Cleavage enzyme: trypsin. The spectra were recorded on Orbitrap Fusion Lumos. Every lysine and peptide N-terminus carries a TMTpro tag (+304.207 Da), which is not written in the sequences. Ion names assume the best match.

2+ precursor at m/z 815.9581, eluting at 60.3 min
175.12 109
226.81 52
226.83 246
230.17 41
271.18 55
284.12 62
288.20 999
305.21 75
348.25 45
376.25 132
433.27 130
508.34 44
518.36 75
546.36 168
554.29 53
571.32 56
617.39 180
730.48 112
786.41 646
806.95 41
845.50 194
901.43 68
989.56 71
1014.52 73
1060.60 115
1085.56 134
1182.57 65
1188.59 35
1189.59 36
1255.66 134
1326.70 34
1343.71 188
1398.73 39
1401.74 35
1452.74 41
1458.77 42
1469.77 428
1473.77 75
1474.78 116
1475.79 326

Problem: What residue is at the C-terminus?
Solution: R, that is, arginine.

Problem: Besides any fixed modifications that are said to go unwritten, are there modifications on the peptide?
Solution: The answer is yes: deamidation on N6.

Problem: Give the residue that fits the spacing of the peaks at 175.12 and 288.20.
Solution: Delta = 113.08; match: leucine or isoleucine (L/I) (residue mass 113.08).

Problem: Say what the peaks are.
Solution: 175.12 (y1 +R) | 288.20 (y2 +I) | 571.32 (y5 +PAD) | 786.41 (y8 +GSA) | 901.43 (y9 +N[+0.9840]) | 1014.52 (y10 +I) | 1085.56 (y11 +A) | 1255.66 (y13 +GI) | 376.25 (b1 +A) | 433.27 (b2 +G) | 546.36 (b3 +I) | 617.39 (b4 +A) | 730.48 (b5 +I) | 845.50 (b6 +N[+0.9840]) | 989.56 (b8 +GS) | 1060.60 (b9 +A) | 1343.71 (b12 +PAD) | 271.18 (y2-NH3) | 554.29 (y5-NH3) | 348.25 (a1) | 518.36 (a3) | 806.95 (precursor-H2O 2+) | 284.12 (int(PAD)) | 305.21 (whole tag)

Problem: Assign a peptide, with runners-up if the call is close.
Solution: AGIAIN[+0.9840]GSAPADIR, confident

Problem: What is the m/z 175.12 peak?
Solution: The identity of the m/z 175.12 peak is y1: the last residue (R), charge 1+.